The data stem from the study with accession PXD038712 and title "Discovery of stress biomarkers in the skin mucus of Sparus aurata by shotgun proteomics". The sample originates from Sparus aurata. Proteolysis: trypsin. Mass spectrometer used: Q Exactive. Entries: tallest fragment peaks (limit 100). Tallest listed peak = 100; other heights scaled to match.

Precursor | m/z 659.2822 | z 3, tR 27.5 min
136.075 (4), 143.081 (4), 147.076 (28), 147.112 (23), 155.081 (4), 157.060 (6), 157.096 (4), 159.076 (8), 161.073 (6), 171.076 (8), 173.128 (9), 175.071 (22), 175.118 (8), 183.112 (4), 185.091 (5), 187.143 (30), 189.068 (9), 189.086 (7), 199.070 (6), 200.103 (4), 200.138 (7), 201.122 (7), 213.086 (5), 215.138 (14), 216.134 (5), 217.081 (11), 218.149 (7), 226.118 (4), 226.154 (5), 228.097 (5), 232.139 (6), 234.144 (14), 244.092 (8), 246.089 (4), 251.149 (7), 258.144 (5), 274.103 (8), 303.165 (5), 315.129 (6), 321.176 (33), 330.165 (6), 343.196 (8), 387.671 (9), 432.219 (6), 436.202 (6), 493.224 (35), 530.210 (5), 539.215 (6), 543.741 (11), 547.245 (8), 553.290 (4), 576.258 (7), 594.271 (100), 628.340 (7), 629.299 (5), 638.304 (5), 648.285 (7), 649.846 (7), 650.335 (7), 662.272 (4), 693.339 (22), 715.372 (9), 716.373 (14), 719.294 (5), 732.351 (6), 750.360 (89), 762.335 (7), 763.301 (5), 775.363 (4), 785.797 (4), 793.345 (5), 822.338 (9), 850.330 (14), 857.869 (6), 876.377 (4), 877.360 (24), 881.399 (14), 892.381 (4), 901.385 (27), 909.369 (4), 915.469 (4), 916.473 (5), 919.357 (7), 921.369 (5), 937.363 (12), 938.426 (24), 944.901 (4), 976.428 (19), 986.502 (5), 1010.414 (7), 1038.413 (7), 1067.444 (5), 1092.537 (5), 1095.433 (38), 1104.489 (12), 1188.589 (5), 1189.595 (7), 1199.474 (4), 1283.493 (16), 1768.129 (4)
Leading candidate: SSSEDRGMSTGMGVTGDSSK (prob. 0.99)
PTMs: none
Elemental formula: C74H126N24O35S2
Precursor mass error: -0.6 ppm
Intensity explained: 66%
Bond coverage: 18 of 19
Species: Sparus aurata
Peak labels: 147.08 a2, 147.11 y1, 157.06 b2-H2O, 157.10 internal GV, 159.08 internal TG, 161.07 internal GM-CO, 171.08 internal ST-H2O, 173.13 internal VT-CO, 175.07 b2, 183.11 internal VT-H2O, 189.07 internal GM, 189.09 internal ST, 199.07 internal SE-H2O, 201.12 internal VT, 216.13 y2-H2O, 217.08 internal SE, 234.14 y2, 244.09 b3-H2O, 246.09 internal GMG, 258.14 internal GVT, 274.10 internal TGD, 303.17 y3-H2O, 321.18 y3, 436.20 y4, 493.22 y5, 539.22 b11-H2O++, 576.26 y6-H2O, 594.27 y6, 662.27 b6, 693.34 y7, 719.29 b7, 732.35 y8-H2O, 750.36 y8, 793.35 y16++, 822.34 a8, 850.33 b8, 857.87 y17++, 881.40 y9, 892.38 y18-H2O++, 901.39 y18++, 909.37 a9, 919.36 b9-H2O, 937.36 b9, 938.43 y10, 944.90 y19++, 1010.41 a10, 1038.41 b10, 1067.44 a11, 1095.43 b11, 1283.49 b13
Probably co-isolated: TIQVDNTDAEGR (2+, m/z 659.81): 175.12 y1, 215.14 b2, 232.14 y2, 343.20 b3, 432.22 y4, 547.25 y5, 762.34 y7, 877.36 y8, 976.43 y9, 1104.49 y10